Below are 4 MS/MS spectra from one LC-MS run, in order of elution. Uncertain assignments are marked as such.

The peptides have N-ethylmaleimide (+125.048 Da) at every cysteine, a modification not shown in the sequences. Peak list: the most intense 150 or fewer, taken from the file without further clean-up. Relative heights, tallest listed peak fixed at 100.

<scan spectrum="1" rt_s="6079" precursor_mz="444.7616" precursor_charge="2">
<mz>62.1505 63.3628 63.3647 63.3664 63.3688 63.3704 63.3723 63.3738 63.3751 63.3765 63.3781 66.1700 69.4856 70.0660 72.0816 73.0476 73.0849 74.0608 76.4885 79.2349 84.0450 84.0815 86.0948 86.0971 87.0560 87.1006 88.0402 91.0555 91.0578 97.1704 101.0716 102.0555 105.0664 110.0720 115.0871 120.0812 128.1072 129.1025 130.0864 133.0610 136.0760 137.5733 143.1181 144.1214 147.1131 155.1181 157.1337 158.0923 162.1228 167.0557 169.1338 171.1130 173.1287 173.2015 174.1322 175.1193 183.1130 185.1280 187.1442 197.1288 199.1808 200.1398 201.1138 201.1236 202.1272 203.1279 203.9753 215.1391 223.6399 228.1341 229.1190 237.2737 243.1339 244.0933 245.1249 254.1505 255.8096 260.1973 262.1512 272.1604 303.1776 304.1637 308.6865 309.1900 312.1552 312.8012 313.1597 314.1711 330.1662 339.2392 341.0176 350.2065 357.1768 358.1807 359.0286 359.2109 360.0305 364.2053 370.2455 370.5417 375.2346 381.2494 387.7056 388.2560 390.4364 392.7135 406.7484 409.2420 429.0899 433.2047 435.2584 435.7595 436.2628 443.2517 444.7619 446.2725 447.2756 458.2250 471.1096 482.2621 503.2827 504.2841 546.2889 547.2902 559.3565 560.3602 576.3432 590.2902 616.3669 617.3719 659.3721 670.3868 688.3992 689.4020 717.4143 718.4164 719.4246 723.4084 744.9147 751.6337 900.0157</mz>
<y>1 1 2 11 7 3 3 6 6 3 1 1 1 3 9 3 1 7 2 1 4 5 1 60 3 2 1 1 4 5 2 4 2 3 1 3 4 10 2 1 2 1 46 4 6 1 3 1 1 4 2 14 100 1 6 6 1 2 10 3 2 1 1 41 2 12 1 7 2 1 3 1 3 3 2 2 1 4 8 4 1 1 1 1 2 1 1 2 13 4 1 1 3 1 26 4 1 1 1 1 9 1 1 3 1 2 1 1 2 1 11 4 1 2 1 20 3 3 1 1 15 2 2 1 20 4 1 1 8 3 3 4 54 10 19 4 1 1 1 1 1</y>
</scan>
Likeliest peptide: SIELAISR
Confidence: very likely, 95%
Calculated monoisotopic mass: 887.5076 Da
Fragment annotation: y(1) at 175.12; y(2) at 262.15; y(3) at 375.23; y(4)^2+ at 223.64; y(5) at 559.36; y(6) at 688.40; b(2) at 201.12; b(3) at 330.17; y(1)-NH3 at 158.09; y(2)-NH3 at 245.12; y(6)-H2O at 670.39; b(2)-H2O at 183.11; b(3)-H2O at 312.16; a(2) at 173.13; p^2+ at 444.76; internal LA-CO at 157.13; internal LA at 185.13; internal IE-CO at 215.14; internal IE at 243.13; internal AIS-H2O at 254.15; internal AIS at 272.16; internal ELA at 314.17; immonium E-H2O at 84.05; immonium L/I at 86.10; immonium E at 102.06; immonium L/I 13C at 87.10; a(2) 13C at 174.13; b(2) 13C at 202.13; b(3)-H2O 13C at 313.16; y(5) 13C at 560.36; y(6) 13C at 689.40

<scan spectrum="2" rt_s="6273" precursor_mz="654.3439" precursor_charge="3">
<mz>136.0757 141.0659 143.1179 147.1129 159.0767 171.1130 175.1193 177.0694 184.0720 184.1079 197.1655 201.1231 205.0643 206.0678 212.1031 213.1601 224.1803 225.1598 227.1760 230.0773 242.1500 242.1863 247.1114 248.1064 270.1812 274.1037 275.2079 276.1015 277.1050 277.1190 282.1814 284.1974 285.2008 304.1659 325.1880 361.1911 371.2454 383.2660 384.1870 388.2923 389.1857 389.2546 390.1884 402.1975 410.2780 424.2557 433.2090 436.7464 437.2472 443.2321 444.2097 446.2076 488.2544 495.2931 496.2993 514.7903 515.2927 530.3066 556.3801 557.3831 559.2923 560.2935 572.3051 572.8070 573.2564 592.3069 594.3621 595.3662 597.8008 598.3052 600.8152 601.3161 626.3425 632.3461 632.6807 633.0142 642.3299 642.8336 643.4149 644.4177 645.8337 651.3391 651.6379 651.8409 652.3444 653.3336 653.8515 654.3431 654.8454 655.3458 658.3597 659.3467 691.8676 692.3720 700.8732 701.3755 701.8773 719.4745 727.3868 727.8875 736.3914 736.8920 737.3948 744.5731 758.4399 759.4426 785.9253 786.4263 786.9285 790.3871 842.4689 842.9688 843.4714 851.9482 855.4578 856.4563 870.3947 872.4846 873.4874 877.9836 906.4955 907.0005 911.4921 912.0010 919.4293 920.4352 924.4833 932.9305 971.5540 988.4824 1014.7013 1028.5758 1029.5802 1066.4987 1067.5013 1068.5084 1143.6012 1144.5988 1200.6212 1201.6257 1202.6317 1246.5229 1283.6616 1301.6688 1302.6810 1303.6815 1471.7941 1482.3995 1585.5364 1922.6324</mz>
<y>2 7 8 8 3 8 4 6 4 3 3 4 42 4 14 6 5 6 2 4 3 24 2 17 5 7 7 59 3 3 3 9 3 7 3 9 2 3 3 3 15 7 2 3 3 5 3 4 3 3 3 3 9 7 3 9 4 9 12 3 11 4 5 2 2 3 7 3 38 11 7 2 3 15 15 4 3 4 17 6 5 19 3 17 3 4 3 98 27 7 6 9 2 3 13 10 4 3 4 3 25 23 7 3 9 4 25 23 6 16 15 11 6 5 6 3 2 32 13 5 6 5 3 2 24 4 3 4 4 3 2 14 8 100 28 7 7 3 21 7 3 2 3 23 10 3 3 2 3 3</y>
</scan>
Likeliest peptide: unidentified

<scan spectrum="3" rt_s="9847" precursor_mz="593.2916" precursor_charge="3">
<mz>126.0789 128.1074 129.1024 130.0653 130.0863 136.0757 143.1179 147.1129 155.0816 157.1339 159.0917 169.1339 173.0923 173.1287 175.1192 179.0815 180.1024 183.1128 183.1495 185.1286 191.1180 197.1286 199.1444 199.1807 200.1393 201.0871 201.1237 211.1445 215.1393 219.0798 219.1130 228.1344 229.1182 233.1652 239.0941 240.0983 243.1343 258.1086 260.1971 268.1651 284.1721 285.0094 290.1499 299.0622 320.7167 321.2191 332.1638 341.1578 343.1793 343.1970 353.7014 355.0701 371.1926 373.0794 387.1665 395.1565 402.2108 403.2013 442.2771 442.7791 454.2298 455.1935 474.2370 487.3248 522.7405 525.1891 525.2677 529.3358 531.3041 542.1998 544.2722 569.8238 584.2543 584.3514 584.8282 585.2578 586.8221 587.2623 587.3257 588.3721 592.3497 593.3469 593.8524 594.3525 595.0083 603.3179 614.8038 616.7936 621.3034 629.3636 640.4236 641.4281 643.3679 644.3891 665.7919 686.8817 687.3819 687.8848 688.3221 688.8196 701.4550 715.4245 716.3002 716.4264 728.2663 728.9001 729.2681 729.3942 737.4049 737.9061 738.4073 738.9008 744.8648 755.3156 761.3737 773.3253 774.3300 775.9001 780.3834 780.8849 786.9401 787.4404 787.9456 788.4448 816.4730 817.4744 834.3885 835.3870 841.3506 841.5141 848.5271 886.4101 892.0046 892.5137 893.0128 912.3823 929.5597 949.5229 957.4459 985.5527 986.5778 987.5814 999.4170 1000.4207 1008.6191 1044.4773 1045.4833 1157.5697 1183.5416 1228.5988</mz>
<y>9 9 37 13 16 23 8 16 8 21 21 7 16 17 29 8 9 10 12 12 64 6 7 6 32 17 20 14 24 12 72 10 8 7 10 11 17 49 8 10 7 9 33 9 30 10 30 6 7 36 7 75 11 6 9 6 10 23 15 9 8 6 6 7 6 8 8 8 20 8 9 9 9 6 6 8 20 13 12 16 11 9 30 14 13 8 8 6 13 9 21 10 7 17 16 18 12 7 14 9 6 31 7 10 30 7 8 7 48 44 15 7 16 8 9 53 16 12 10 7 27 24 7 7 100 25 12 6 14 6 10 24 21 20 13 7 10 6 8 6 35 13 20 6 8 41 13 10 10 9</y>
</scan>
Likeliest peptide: no confident match

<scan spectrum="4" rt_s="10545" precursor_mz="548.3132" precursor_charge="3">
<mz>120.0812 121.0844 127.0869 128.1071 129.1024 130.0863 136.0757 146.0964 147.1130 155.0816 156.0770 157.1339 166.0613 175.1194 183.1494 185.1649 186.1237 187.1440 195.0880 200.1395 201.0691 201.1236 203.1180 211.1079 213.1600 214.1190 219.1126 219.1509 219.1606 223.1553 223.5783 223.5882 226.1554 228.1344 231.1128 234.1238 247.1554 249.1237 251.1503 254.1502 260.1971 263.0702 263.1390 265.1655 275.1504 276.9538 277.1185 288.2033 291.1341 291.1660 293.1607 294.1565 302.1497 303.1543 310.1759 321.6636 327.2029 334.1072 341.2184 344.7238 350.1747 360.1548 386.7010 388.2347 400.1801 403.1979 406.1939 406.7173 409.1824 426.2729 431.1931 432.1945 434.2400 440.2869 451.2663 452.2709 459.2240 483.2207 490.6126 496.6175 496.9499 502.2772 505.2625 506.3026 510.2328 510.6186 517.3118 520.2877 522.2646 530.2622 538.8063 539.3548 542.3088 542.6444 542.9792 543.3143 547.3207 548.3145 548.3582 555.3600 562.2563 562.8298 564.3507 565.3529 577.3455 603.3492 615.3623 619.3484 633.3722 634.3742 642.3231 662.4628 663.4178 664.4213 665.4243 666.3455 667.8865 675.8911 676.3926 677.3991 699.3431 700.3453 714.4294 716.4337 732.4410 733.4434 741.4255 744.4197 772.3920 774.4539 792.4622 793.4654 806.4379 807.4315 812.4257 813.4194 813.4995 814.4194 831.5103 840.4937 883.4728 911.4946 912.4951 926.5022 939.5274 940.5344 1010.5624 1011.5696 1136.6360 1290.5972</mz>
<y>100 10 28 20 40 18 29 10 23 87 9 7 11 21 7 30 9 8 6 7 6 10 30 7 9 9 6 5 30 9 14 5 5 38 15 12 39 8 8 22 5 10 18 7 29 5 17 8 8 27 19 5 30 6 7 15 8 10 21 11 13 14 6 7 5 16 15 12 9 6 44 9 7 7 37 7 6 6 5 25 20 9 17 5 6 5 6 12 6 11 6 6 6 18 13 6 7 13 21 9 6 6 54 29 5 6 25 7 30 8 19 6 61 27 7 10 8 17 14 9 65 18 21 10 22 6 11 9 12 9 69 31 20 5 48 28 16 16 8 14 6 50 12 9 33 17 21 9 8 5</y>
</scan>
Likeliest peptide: no reliable match
A peptide near this m/z would explain some peaks: LTKYPLLFENLYK, charge 3, m/z 547.98; its peaks: y(1) at 147.11; y(2) at 310.18; b(5) at 603.35; y(5) at 666.35; b(6) at 716.43; y(6) at 813.42; y(7) at 926.50; y(9) at 1136.64

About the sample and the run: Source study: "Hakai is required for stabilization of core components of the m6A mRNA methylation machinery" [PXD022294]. Organism: Drosophila melanogaster. The digestion used trypsin. Spectra were acquired by HCD fragmentation; the instrument was Q Exactive Plus.